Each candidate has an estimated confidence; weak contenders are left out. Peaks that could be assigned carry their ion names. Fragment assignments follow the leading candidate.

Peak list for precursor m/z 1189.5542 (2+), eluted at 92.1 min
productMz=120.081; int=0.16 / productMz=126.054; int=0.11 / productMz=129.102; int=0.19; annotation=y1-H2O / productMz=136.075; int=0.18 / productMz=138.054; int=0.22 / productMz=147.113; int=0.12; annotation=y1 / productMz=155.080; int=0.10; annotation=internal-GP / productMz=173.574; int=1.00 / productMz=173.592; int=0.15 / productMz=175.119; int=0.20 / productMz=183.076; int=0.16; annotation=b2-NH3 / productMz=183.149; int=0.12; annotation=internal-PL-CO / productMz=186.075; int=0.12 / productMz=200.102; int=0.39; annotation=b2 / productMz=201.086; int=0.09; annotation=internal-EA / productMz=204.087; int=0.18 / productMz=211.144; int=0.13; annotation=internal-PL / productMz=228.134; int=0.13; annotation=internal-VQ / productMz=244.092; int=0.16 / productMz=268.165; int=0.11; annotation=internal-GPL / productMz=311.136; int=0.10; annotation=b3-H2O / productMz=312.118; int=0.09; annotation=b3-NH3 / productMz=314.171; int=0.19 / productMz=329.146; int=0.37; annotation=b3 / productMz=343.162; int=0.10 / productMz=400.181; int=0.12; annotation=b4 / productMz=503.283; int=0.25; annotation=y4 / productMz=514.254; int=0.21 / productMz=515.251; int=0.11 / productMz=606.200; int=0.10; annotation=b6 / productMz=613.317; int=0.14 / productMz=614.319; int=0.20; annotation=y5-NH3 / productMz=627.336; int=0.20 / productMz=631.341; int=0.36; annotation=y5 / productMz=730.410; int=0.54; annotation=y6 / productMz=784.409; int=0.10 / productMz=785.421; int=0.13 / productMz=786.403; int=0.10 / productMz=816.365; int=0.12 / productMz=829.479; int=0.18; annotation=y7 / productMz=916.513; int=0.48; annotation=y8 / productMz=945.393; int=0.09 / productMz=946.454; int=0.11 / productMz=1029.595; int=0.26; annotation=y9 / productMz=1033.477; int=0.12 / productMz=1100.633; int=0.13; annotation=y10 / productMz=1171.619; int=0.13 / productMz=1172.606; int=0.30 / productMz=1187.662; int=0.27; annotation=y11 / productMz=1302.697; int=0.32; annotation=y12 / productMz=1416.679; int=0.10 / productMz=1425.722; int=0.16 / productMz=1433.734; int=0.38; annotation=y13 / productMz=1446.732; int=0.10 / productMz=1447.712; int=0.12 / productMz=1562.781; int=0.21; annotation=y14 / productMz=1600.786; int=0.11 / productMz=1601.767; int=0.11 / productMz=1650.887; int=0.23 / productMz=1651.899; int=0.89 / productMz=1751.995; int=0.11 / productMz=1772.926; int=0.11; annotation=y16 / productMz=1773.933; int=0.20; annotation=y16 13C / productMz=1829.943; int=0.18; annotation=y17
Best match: AQEAC[+45.9877]GPLEMDSALSVVQNLEK - 99%
PTMs: methylthio (MMTS) blocking on C5
Calculated mass: 2377.0964 Da
Precursor error: -1.1 ppm
Matched intensity: 49%
Bonds covered: 17 of 21
Source protein: Talin-1 (Tln1, P26039)
Organism: Mus musculus
Residues whose order the peaks leave open: A1-Q2, P7-L8, N19-E21

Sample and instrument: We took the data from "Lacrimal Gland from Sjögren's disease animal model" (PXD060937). The sample originates from Mus musculus. Sample conditions: material: lacrimal gland; strain: NOR/LtJ (NOD-derived); health: Sjögren's disease model (dry eye); time: 38 weeks of age; extract: urea lysate, S-Trap tryptic digest. The proteins were cleaved with trypsin. Instrument: Orbitrap Fusion ETD; fragmentation: HCD.